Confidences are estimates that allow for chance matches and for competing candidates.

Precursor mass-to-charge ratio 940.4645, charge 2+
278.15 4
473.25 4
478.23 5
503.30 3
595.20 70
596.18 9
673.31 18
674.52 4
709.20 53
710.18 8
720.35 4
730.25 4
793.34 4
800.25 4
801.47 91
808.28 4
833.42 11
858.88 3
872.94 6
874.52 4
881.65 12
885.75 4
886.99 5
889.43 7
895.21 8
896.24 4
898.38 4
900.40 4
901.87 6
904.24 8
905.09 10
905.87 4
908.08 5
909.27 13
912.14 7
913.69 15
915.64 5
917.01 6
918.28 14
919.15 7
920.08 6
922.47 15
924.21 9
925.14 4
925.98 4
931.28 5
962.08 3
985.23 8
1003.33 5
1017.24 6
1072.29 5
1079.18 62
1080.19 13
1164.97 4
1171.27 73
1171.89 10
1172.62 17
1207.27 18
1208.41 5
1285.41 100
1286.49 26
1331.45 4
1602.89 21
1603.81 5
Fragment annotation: [(278.15, "y2 +C(+57.02)V"), (595.20, "y5 +PGY"), (709.20, "y6 +N"), (808.28, "y7 +V"), (895.21, "y8 +S"), (1079.18, "y10 +PS"), (1207.27, "y12 +GA"), (503.30, "b2 +(+229.16)-SW"), (673.31, "b4 +GI"), (730.25, "b5 +G"), (801.47, "b6 +A"), (898.38, "b7 +P"), (1072.29, "b9 +SS"), (1171.27, "b10 +V"), (1285.41, "b11 +N"), (1602.89, "b14 +PGY"), (596.18, "y5 isotope"), (710.18, "y6 isotope"), (896.24, "y8 isotope"), (1080.19, "y10 isotope"), (1208.41, "y12 isotope"), (1286.49, "b11 isotope"), (1603.81, "b14 isotope")]
First choice: (+229.16)-SWGIGAPSSVNPGYC(+57.02)V, 99%
Modifications: a TMT 6/10/11-plex tag on the N-terminus and carbamidomethylation on C15
Molecular formula: C81[13C]4H127N20[15N]O25S
Matched intensity: 69%
Cleavages seen: 10 of 15
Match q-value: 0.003
Organism: Homo sapiens
Precursor neutral mass: 1878.914 Da
Order not fixed by the main ion series: S1-W2, G3-I4, P12-Y14, C15-V16

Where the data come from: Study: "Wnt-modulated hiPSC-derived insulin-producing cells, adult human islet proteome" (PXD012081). The sample under study is from Homo sapiens. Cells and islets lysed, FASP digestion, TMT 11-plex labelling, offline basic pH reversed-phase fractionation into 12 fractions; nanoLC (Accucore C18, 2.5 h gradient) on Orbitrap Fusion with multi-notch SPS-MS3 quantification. The sample: run type: fraction series; material: hiPSC-derived pancreatic endocrine cells and adult pancreatic islets (mixed in TMT pool); extract: basic pH reversed-phase peptide fraction. The sample was digested using trypsin. The measurements used Orbitrap Fusion as the mass spectrometer and CID for fragmentation. Fragment masses are of low resolution, good to about 0.5 m/z.